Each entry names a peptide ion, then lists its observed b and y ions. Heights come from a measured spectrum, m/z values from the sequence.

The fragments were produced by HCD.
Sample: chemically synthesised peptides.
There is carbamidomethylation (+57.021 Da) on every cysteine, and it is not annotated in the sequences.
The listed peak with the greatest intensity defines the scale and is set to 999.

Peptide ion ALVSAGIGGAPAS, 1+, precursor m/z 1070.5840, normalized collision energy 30
BEGIN PEAKS
  185.128(120) "b2"
  274.140(999) "y3"
  284.197(90) "b3"
  345.177(110) "y4"
  371.229(80) "b4"
  442.266(180) "b5"
  459.220(100) "y6"
  499.287(649) "b6"
  572.304(70) "y7"
  612.372(230) "b7"
  629.325(110) "y8"
  669.393(120) "b8"
  726.414(250) "b9"
  787.394(30) "y10"
  797.452(250) "b10"
END PEAKS

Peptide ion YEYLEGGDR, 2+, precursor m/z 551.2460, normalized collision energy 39
BEGIN PEAKS
  175.119(529) "y1"
  293.113(799) "b2"
  347.167(60) "y3"
  404.189(759) "y4"
  405.193(70) "y7²⁺"
  456.177(50) "b3"
  533.231(659) "y5"
  646.315(589) "y6"
  809.379(999) "y7"
  938.421(210) "y8"
END PEAKS

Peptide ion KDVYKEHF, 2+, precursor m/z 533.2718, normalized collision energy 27
BEGIN PEAKS
  166.086(90) "y1"
  244.129(200) "b2"
  303.145(280) "y2"
  343.198(170) "b3"
  411.711(30) "y6²⁺"
  432.188(130) "y3"
  450.732(999) "b7²⁺"
  469.224(160) "y7²⁺"
  506.261(80) "b4"
  560.283(190) "y4"
  634.356(70) "b5"
  723.346(400) "y5"
  763.398(80) "b6"
  822.414(470) "y6"
  900.457(70) "b7"
  937.441(849) "y7"
END PEAKS

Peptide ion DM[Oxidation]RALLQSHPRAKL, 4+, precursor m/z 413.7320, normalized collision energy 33
BEGIN PEAKS
  132.102(162) "y1"
  210.089(300) "b3²⁺"
  245.608(287) "b4²⁺"
  260.197(50) "y2"
  263.070(25) "b2"
  292.698(125) "y5²⁺"
  302.150(75) "b5²⁺"
  331.234(25) "y3"
  350.545(62) "y9³⁺"
  358.692(25) "b6²⁺"
  361.227(325) "y6²⁺"
  404.743(487) "y7²⁺"
  419.171(350) "b3"
  463.953(125) "y12³⁺"
  466.237(37) "b8²⁺"
  468.772(475) "y8²⁺"
  487.335(50) "y4"
  490.208(524) "b4"
  512.965(37) "y13³⁺"
  525.314(512) "y9²⁺"
  581.856(37) "y10²⁺"
  584.388(999) "y5"
  603.292(462) "b5"
  716.376(62) "b6"
  721.447(137) "y6"
  808.479(187) "y7"
  936.537(25) "y8"
END PEAKS

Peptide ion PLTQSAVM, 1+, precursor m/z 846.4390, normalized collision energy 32
BEGIN PEAKS
  211.144(904) "b2"
  249.127(107) "y2"
  312.192(999) "b3"
  407.196(48) "y4"
  440.250(975) "b4"
  527.282(547) "b5"
  598.320(820) "b6"
  636.302(48) "y6"
  697.388(357) "b7"
END PEAKS

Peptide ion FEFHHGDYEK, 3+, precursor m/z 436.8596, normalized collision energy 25
BEGIN PEAKS
  147.113(170) "y1"
  276.155(30) "y2"
  277.118(270) "b2"
  349.656(20) "b5²⁺"
  374.667(180) "y6²⁺"
  435.680(70) "b7²⁺"
  439.219(130) "y3"
  443.196(350) "y7²⁺"
  516.730(999) "y8²⁺"
  554.246(30) "y4"
  561.246(20) "b4"
  581.252(659) "y9²⁺"
  611.267(220) "y5"
  748.326(360) "y6"
  870.353(20) "b7"
  885.385(20) "y7"
  1033.416(10) "b8"
END PEAKS

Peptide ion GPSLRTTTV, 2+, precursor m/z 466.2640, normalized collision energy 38
BEGIN PEAKS
  118.086(400) "y1"
  155.081(370) "b2"
  219.134(270) "y2"
  242.114(170) "b3"
  320.182(20) "y3"
  355.198(10) "b4"
  437.753(30) "y8²⁺"
  511.299(120) "b5"
  577.330(370) "y5"
  612.346(120) "b6"
  690.414(310) "y6"
  713.394(170) "b7"
  777.446(999) "y7"
  814.442(120) "b8"
  874.499(10) "y8"
END PEAKS